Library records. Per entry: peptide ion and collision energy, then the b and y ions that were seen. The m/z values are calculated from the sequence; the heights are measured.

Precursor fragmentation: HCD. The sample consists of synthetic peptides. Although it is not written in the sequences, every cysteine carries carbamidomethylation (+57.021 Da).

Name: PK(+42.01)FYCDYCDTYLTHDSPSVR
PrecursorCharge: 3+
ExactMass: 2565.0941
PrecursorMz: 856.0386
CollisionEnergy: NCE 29
ions:
  175.119: 18  # y1
  268.166: 100  # b2
  399.199: 28  # y7²⁺
  415.234: 35  # b3
  449.723: 18  # y8²⁺
  458.272: 24  # y4
  506.265: 12  # y9²⁺
  508.713: 3  # b7²⁺
  545.304: 76  # y5
  578.297: 17  # b4
  587.796: 4  # y10²⁺
  588.728: 3  # b8²⁺
  638.320: 16  # y11²⁺
  660.331: 44  # y6
  696.765: 9  # b10²⁺
  738.328: 11  # b5
  775.849: 10  # y13²⁺
  797.390: 56  # y7
  853.355: 26  # b6
  857.380: 17  # y14²⁺
  898.438: 83  # y8
  914.894: 14  # y15²⁺
  994.909: 28  # y16²⁺
  1011.522: 41  # y9
  1016.418: 17  # b7
  1076.441: 36  # y17²⁺
  1149.975: 51  # y18²⁺
  1174.585: 18  # y10
  1235.028: 3  # y19²⁺
  1275.633: 13  # y11
  1291.476: 8  # b9
  1390.660: 12  # y12
  1392.524: 3  # b10
  1550.690: 8  # y13

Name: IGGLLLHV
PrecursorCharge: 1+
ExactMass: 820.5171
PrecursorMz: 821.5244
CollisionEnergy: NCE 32
ions:
  228.134: 14  # b3
  255.145: 100  # y2
  341.218: 47  # b4
  368.229: 30  # y3
  454.302: 43  # b5
  481.313: 6  # y4
  567.386: 10  # b6
  651.419: 3  # y6
  704.445: 40  # b7
  708.440: 8  # y7

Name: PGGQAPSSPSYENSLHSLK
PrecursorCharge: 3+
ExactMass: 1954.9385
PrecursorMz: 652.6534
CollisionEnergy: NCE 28
ions:
  147.113: 11  # y1
  155.081: 11  # b2
  212.103: 7  # b3
  260.197: 5  # y2
  340.162: 27  # b4
  347.229: 23  # y3
  399.727: 7  # y7²⁺
  411.199: 52  # b5
  464.248: 5  # y8²⁺
  484.288: 15  # y4
  508.251: 4  # b6
  545.780: 14  # y9²⁺
  589.296: 1  # y10²⁺
  595.283: 12  # b7
  597.372: 7  # y5
  637.822: 75  # y11²⁺
  681.338: 18  # y12²⁺
  682.315: 39  # b8
  684.404: 13  # y6
  724.854: 4  # y13²⁺
  773.381: 100  # y14²⁺
  798.447: 35  # y7
  805.366: 10  # b16²⁺
  808.899: 33  # y15²⁺
  848.882: 7  # b17²⁺
  866.400: 18  # b10
  872.929: 1  # y16²⁺
  901.439: 12  # y17²⁺
  905.424: 4  # b18²⁺
  927.489: 30  # y8
  929.950: 17  # y18²⁺
  1029.464: 10  # b11
  1090.553: 17  # y9
  1158.506: 4  # b12
  1177.585: 15  # y10
  1274.638: 15  # y11
  1361.670: 1  # y12
  1448.702: 1  # y13

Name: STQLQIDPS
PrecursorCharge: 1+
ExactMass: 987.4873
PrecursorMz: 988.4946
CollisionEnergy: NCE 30
ions:
  189.087: 7  # b2
  203.103: 30  # y2
  317.146: 100  # b3
  318.130: 16  # y3
  430.230: 99  # b4
  431.214: 3  # y4
  558.288: 53  # b5
  559.272: 7  # y5
  671.372: 29  # b6
  786.399: 9  # b7

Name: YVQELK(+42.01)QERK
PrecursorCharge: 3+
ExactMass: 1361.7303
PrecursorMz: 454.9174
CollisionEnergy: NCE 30
ions:
  147.113: 10  # y1
  263.139: 20  # b2
  303.214: 23  # y2
  365.714: 17  # y5²⁺
  391.198: 3  # b3
  422.256: 27  # y6²⁺
  432.257: 15  # y3
  486.777: 29  # y7²⁺
  520.240: 2  # b4
  550.807: 100  # y8²⁺
  560.315: 46  # y4
  600.341: 67  # y9²⁺
  633.324: 2  # b5
  730.421: 33  # y5
  843.505: 30  # y6
  972.547: 26  # y7

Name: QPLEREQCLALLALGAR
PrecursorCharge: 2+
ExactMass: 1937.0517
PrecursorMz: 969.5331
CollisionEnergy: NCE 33
ions:
  175.119: 84  # y1
  303.178: 27  # y3
  339.203: 7  # b3
  416.262: 21  # y4
  487.299: 37  # y5
  600.383: 20  # y6
  613.303: 34  # b10²⁺
  624.346: 7  # b5
  669.845: 33  # b11²⁺
  713.467: 14  # y7
  735.914: 100  # y13²⁺
  753.389: 33  # b6
  761.906: 8  # b13²⁺
  784.504: 26  # y8
  856.977: 21  # y15²⁺
  897.588: 13  # y9
  905.504: 28  # y16²⁺
  1057.619: 20  # y10
  1154.562: 6  # b9
  1185.677: 46  # y11
  1314.720: 36  # y12
  1451.767: 8  # b12

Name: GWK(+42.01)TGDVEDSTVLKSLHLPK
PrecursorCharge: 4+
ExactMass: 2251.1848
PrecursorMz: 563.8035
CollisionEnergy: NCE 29
ions:
  147.113: 22  # y1
  244.108: 17  # b2
  244.166: 64  # y2
  344.158: 4  # b6²⁺
  357.250: 13  # y3
  414.214: 38  # b3
  468.305: 11  # y8²⁺
  515.261: 12  # b4
  517.840: 6  # y9²⁺
  568.364: 13  # y10²⁺
  611.880: 28  # y11²⁺
  613.667: 4  # y17³⁺
  669.393: 91  # y12²⁺
  670.369: 31  # y18³⁺
  694.425: 13  # y6
  733.914: 100  # y13²⁺
  783.448: 14  # y14²⁺
  786.378: 10  # b7
  822.520: 18  # y7
  840.962: 8  # y15²⁺
  869.473: 16  # y16²⁺
  919.997: 5  # y17²⁺
  935.604: 10  # y8

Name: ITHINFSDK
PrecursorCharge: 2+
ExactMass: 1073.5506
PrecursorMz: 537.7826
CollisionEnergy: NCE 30
ions:
  147.113: 11  # y1
  215.139: 7  # b2
  262.140: 6  # y2
  349.172: 7  # y3
  352.198: 16  # b3
  430.717: 100  # y7²⁺
  465.282: 4  # b4
  481.241: 56  # y8²⁺
  496.240: 6  # y4
  579.325: 3  # b5
  610.283: 25  # y5
  723.367: 36  # y6
  726.393: 3  # b6
  860.426: 28  # y7
  928.452: 4  # b8
  961.474: 11  # y8

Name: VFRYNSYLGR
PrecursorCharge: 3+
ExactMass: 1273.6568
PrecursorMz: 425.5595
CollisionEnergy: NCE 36
ions:
  175.119: 49  # y1
  232.140: 52  # y2
  247.144: 5  # b2
  345.224: 100  # y3
  403.245: 16  # b3
  508.288: 31  # y4
  514.767: 15  # y8²⁺
  566.309: 5  # b4
  588.301: 65  # y9²⁺
  595.320: 33  # y5
  680.352: 17  # b5
  709.363: 12  # y6
  767.383: 10  # b6
  872.426: 23  # y7

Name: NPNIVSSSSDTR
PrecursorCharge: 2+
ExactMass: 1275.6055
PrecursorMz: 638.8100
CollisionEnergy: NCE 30
ions:
  175.119: 3  # y1
  212.103: 35  # b2
  276.167: 41  # y2
  326.146: 15  # b3
  439.230: 18  # b4
  478.226: 3  # y4
  538.298: 3  # b5
  565.258: 11  # y5
  581.789: 18  # y11²⁺
  652.290: 13  # y6
  739.322: 63  # y7
  838.390: 100  # y8
  951.474: 37  # y9
  1065.517: 17  # y10

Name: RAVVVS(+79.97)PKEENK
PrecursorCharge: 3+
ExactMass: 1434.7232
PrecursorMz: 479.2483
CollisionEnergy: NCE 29
ions:
  147.113: 60  # y1
  261.156: 52  # y2
  327.214: 51  # b3
  372.698: 70  # y6²⁺
  390.198: 7  # y3
  426.282: 100  # b4
  519.241: 28  # y4
  525.351: 21  # b5
  588.295: 28  # b10²⁺
  647.336: 30  # y5
  744.389: 12  # y6
  789.402: 11  # b7

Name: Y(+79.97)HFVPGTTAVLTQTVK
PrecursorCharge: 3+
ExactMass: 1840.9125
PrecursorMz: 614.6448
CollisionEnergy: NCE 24
ions:
  147.113: 13  # y1
  246.181: 4  # y2
  345.213: 6  # y6²⁺
  347.229: 6  # y3
  381.096: 1  # b2
  394.747: 8  # y7²⁺
  430.266: 2  # y8²⁺
  441.681: 5  # b7²⁺
  475.287: 14  # y4
  480.790: 4  # y9²⁺
  492.205: 10  # b8²⁺
  527.723: 30  # b9²⁺
  576.335: 71  # y5
  577.258: 23  # b10²⁺
  627.233: 31  # b4
  633.800: 7  # b11²⁺
  684.323: 7  # b12²⁺
  689.419: 100  # y6
  781.307: 8  # b6
  788.488: 63  # y7
  859.525: 23  # y8
  882.355: 9  # b7
  960.572: 5  # y9
  983.402: 7  # b8
  1054.439: 25  # b9
  1153.508: 9  # b10